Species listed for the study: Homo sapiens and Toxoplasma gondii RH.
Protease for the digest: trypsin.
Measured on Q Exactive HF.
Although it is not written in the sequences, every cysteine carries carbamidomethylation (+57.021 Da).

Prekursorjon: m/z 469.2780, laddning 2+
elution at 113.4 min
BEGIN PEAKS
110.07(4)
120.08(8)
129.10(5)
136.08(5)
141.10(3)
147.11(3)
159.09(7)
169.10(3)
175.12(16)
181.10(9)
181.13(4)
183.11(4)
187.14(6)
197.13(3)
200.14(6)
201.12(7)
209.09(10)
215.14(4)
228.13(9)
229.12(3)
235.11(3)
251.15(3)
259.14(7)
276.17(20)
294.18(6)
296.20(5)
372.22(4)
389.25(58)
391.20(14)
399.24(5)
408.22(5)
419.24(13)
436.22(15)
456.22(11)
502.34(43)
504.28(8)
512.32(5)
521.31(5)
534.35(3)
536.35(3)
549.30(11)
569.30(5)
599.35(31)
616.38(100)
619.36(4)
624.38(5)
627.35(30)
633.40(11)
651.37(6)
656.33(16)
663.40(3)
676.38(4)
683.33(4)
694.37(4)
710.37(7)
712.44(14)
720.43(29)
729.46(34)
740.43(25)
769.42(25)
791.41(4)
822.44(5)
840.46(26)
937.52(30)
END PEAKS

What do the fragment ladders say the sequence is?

The uncharged mass of the precursor at m/z 469.2780 (2+) is 936.541 Da.

In the y series, reading runs from the C-terminus and begins at water plus a proton (19.018):
y1 175.12: +156.10 = R
y2 276.17: +101.05 = T
y3 389.25: +113.08 = L/I
y4 502.34: +113.09 = L/I
y5 616.38: +114.04 = N
y6 729.46: +113.08 = L/I
From the last y ion to the whole peptide (MH+): 208.09 = a gap that may be A + H (this step gives no order)

Reading the b ions from the N-terminus, with a proton (1.007) as the start:
b2 209.09: +208.08 = a gap that may be A + H (this step gives no order)
b4 436.22: +227.13 = a gap that may be A + R, or L/I + N, or Q + V (this step gives no order)
b5 549.30: +113.08 = L/I
From the last b ion up to MH+ less water: 370.24 = a gap, not read here

What the steps support is <gap 208.08>LNLLTR; they leave the rest open. Any L could be I.

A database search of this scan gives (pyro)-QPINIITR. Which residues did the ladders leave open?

Gap 208.08 -> (pyro)-QP (208.085)
Total: 936.539 Da calculated, 936.541 Da from the precursor.

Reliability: 99%
Interpreted peaks:
y1 175.12
a2 181.10
internal IT-CO 187.14
internal IT-H2O 197.13
internal IN-CO 200.14
b2 209.09
internal IT 215.14
internal IN 228.13
y2-NH3 259.14
y2 276.17
a3 294.18
y3-NH3 372.22
y3 389.25
a4 408.22
b4 436.22
y4 502.34
a5 521.31
b5 549.30
y5-NH3 599.35
y5 616.38
y6-NH3 712.44
y6 729.46
Probable second peptide in the scan: VEGWPALSLHGDK (3+), giving y1 147.11, b2 229.12, y4 456.22, y6 656.33, y7 769.42, y8 840.46, y9 937.52